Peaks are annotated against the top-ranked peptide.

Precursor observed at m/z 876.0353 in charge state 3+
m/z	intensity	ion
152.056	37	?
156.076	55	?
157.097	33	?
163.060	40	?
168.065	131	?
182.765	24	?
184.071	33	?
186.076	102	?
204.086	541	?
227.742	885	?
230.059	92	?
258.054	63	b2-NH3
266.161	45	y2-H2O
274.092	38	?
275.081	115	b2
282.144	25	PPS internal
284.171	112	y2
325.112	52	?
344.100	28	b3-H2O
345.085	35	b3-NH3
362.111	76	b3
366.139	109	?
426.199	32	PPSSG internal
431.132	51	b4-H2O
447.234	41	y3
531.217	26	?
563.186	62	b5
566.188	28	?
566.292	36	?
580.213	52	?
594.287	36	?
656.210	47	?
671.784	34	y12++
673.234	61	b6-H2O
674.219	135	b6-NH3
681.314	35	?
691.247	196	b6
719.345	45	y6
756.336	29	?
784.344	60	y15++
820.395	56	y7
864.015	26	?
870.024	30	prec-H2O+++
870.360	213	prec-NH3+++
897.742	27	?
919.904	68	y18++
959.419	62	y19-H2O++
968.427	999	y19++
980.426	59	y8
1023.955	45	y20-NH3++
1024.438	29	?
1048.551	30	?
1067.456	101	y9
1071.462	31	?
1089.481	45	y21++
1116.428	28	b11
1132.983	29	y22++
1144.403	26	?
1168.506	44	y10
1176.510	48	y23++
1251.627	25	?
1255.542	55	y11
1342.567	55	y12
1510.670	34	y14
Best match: C(+57.02)NSSNQPPSSGPASSTSC(+57.02)TGNTYHK
How sure: 99%
Modified residues: carbamidomethylation on C1 and carbamidomethylation on C18
Theoretical neutral mass: 2625.0820 Da
Error: +0.8 ppm
Explained intensity: 55%
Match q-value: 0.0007
Order not shown by the fragments: C1-N2, P8-S10, P12-A13, G20-T22, H24-K25

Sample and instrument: Digestion enzyme: trypsin. Which fragmentation method? HCD.